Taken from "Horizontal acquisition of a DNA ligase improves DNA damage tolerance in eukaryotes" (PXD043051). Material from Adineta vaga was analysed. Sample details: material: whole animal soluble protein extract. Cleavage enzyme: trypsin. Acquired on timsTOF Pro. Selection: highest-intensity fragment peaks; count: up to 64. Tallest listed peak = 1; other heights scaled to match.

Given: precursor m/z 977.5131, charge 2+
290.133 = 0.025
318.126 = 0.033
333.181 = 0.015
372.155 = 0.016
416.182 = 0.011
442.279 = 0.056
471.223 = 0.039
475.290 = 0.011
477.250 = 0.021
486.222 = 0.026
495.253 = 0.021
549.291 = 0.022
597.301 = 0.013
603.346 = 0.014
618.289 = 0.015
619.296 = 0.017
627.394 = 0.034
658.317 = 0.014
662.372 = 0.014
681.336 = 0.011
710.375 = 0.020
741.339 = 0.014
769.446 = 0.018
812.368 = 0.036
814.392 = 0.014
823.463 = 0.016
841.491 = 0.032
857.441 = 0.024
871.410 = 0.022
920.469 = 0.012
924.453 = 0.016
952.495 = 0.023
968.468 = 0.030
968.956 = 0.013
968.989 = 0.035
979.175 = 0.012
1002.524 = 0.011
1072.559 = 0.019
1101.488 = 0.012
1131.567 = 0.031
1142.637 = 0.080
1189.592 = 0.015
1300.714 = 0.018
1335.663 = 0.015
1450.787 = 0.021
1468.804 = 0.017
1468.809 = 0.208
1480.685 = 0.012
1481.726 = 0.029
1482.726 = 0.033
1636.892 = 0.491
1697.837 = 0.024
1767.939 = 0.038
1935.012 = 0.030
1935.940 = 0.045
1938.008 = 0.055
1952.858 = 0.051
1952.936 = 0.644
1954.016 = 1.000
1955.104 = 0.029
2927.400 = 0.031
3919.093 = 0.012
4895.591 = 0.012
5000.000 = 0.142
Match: WMPAPASAPTLASQIVADK [0.90]
Modifications: none
Formula: C88H140N22O26S
Theoretical neutral mass: 1953.0030 Da
Precursor error: +4.4 ppm
Explained intensity: 48%
Backbone bonds with an ion: 7 of 18
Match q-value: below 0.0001
Precursor neutral mass: 1953.012 Da
Labelled peaks:
290.133 = 0.025 a2
318.126 = 0.033 b2
333.181 = 0.015 y3
372.155 = 0.016 unknown
416.182 = 0.011 unknown
442.279 = 0.056 unknown
471.223 = 0.039 unknown
475.290 = 0.011 unknown
477.250 = 0.021 unknown
486.222 = 0.026 b4
495.253 = 0.021 int. PAPASA
549.291 = 0.022 unknown
597.301 = 0.013 unknown
603.346 = 0.014 unknown
618.289 = 0.015 unknown
619.296 = 0.017 unknown
627.394 = 0.034 unknown
658.317 = 0.014 unknown
662.372 = 0.014 unknown
681.336 = 0.011 unknown
710.375 = 0.020 unknown
741.339 = 0.014 b7
769.446 = 0.018 unknown
812.368 = 0.036 b8
814.392 = 0.014 unknown
823.463 = 0.016 unknown
841.491 = 0.032 unknown
857.441 = 0.024 unknown
871.410 = 0.022 unknown
920.469 = 0.012 unknown
924.453 = 0.016 unknown
952.495 = 0.023 unknown
968.468 = 0.030 unknown
968.956 = 0.013 unknown
968.989 = 0.035 precursor-17^2+
979.175 = 0.012 unknown
1002.524 = 0.011 unknown
1072.559 = 0.019 unknown
1101.488 = 0.012 unknown
1131.567 = 0.031 unknown
1142.637 = 0.080 y11
1189.592 = 0.015 unknown
1300.714 = 0.018 y13
1335.663 = 0.015 unknown
1450.787 = 0.021 y15-18
1468.804 = 0.017 y15
1468.809 = 0.208 unknown
1480.685 = 0.012 unknown
1481.726 = 0.029 unknown
1482.726 = 0.033 unknown
1636.892 = 0.491 y17
1697.837 = 0.024 unknown
1767.939 = 0.038 y18
1935.012 = 0.030 unknown
1935.940 = 0.045 unknown
1938.008 = 0.055 unknown
1952.858 = 0.051 unknown
1952.936 = 0.644 unknown
1954.016 = 1.000 precursor
1955.104 = 0.029 unknown
2927.400 = 0.031 unknown
3919.093 = 0.012 unknown
4895.591 = 0.012 unknown
5000.000 = 0.142 unknown